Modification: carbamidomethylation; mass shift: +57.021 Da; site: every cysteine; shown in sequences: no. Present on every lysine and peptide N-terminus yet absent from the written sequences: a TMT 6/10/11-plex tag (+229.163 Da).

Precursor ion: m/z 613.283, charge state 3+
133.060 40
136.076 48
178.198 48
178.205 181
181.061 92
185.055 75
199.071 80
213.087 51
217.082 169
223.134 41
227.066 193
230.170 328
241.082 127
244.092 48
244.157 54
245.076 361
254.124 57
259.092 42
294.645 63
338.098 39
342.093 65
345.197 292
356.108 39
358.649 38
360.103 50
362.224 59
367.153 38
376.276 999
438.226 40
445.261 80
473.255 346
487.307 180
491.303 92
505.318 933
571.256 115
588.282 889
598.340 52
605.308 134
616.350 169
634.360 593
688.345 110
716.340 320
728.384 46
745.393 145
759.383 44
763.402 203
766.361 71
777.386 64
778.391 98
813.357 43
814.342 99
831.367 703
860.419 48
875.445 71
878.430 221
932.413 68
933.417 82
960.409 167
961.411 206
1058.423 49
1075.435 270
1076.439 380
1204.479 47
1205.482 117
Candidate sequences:
1. DQDQDEDEEEK, probability 99%
PTMs: only the fixed ones
Formula: C68[13C]8H118N16[15N]2O34
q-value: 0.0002
Protein: General transcription factor IIF subunit 1 (Gtf2f1, Q3THK3)
Residues the ladder does not order: none
Peak assignments:
| m/z | ion |
|---|---|
| 217.082 | internal DE-CO |
| 227.066 | internal DE-H2O |
| 230.170 | whole tag |
| 241.082 | internal EE-H2O |
| 244.092 | internal QD |
| 244.157 | y2-H2O 2+ |
| 245.076 | internal DE |
| 259.092 | internal EE |
| 342.093 | internal DED-H2O |
| 345.197 | b1 |
| 360.103 | internal DED |
| 376.276 | y1 |
| 445.261 | a2 |
| 473.255 | b2 |
| 487.307 | y2-H2O |
| 505.318 | y2 |
| 571.256 | b3-NH3 |
| 588.282 | b3 |
| 616.350 | y3-H2O |
| 634.360 | y3 |
| 688.345 | a4 |
| 716.340 | b4 |
| 745.393 | y4-H2O |
| 763.402 | y4 |
| 813.357 | b5-H2O |
| 814.342 | b5-NH3 |
| 831.367 | b5 |
| 860.419 | y5-H2O |
| 878.430 | y5 |
| 932.413 | a6 |
| 960.409 | b6 |
| 1075.435 | b7 |
| 1204.479 | b8 |

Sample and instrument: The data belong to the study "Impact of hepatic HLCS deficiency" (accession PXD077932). Sample origin: Mus musculus. Recorded for this sample: run type: fraction series; material: liver; genotype: Hlcs floxed; time: 24 h fasted; tmt mix: eGFP-injected control and iCre-injected Hlcs liver knockout; fraction: 10. The digest was prepared with trypsin. Acquisition details: instrument Orbitrap Fusion Lumos, fragmentation HCD.